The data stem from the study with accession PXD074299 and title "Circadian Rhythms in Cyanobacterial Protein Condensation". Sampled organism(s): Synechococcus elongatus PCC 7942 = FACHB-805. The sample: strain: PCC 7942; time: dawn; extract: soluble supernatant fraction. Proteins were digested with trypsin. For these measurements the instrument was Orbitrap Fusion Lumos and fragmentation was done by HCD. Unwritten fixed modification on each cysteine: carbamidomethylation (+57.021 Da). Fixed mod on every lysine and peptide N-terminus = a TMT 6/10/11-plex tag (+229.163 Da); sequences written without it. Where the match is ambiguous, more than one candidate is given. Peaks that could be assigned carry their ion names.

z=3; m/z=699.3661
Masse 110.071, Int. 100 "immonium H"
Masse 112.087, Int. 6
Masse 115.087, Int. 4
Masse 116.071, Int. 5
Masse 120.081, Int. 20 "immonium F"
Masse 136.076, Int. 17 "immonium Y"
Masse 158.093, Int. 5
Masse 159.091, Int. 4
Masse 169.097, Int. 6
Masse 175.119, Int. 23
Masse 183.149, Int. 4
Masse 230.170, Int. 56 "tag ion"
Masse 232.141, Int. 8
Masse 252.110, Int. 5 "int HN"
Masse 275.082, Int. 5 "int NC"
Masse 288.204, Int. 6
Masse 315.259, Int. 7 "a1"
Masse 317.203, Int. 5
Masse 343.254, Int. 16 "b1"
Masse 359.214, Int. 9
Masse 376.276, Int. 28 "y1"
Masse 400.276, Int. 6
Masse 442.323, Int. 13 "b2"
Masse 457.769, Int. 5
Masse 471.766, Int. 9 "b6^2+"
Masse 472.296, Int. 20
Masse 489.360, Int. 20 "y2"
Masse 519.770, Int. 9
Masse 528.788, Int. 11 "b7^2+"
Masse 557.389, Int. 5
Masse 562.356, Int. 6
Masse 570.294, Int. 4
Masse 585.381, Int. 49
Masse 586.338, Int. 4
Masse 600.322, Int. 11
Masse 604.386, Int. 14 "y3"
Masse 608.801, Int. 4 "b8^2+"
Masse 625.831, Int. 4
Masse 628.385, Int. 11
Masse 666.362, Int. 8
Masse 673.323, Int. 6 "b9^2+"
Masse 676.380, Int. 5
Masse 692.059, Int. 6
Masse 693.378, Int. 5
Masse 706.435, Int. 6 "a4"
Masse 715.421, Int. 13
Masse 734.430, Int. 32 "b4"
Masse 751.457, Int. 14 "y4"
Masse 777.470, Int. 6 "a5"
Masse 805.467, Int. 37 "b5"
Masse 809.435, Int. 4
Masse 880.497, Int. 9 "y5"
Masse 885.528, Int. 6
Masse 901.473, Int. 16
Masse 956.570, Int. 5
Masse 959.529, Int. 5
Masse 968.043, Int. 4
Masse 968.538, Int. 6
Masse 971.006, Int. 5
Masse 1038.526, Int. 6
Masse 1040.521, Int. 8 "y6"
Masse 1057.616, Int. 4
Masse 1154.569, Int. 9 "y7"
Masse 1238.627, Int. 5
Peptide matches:
- LVYEAHNCEFDLK [very high, 99%]
Mods: only the fixed ones
Molecular formula: C89[13C]8H148N20[15N]2O27S
Precursor mass error: -2.4 ppm
Residues the ladder does not order: Y3-E4